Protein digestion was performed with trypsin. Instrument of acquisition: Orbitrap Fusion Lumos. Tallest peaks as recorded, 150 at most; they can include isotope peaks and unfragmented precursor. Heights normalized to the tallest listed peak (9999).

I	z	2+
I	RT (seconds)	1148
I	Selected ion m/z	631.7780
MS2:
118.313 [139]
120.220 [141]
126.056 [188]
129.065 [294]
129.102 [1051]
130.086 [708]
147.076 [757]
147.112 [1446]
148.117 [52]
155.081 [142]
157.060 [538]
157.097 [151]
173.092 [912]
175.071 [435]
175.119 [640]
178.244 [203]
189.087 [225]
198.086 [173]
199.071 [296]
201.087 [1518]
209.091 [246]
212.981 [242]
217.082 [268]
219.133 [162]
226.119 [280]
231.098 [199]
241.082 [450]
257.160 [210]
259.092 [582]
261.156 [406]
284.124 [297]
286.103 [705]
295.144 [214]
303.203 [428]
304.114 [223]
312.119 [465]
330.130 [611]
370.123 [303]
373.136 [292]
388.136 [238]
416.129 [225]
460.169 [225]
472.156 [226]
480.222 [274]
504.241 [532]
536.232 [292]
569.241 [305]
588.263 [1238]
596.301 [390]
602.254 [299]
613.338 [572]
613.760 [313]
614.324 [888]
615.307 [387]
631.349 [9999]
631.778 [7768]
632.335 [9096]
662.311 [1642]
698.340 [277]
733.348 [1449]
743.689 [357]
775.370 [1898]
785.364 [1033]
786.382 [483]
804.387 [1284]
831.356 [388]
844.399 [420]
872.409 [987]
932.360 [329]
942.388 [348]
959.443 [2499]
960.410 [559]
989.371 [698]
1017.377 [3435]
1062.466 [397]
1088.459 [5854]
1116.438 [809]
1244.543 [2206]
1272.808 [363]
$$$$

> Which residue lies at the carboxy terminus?
K = lysine.

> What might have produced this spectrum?
* AEEEAAGTNENK (prob. 0.99)

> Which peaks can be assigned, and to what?
129.102	y1-H2O
130.086	y1-NH3
147.112	y1
148.117	y1 isotope
173.092	a2
201.087	b2
261.156	y2
312.119	b3-H2O
330.130	b3
370.123	int(EEE-H2O)
388.136	int(EEE)
504.241	y4
588.263	y5-NH3
631.778	precursor²⁺
662.311	y6
733.348	y7
786.382	y8-H2O
804.387	y8
1062.466	y10
1116.438	b11

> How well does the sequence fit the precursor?
With a calculated m/z of 631.7784, the error comes to -0.6 ppm.